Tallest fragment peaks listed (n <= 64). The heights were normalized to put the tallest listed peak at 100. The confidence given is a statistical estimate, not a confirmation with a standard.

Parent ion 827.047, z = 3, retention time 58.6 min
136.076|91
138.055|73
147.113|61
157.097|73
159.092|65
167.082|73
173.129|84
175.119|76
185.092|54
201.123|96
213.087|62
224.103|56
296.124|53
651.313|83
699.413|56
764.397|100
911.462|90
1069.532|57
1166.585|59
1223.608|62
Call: VTFSC(cam)SGGMSLEGPSAFLC(cam)GSSLK (confidence 0.90)
PTMs: carbamidomethylation on C5 and carbamidomethylation on C19
Elemental formula: C105H167N27O36S3
Protein match: Complement component C7 (C7, A0A9L0TLN0)
Protein positions: 868-891
Species: Equus caballus
Identified fragments: y_1 at 147.11 | y_6 at 651.31 | y_7 at 764.40 | y_8 at 911.46 | y_10 at 1069.53 | y_11 at 1166.59 | y_12 at 1223.61 | b_2 at 201.12 | a_2 at 173.13 | int(PS-28) at 157.10 | int(PS-18) at 167.08 | int(PS) at 185.09

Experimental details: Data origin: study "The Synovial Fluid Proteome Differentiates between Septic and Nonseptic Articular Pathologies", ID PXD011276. The sample was obtained from Equus caballus. Conditions of this sample: material: synovial fluid; health: healthy; collection: post mortem, abattoir; extract: ProteoMiner low-abundance protein enrichment, on-bead tryptic digest. Proteolysis was carried out with trypsin. Note that the instrument was Q Exactive.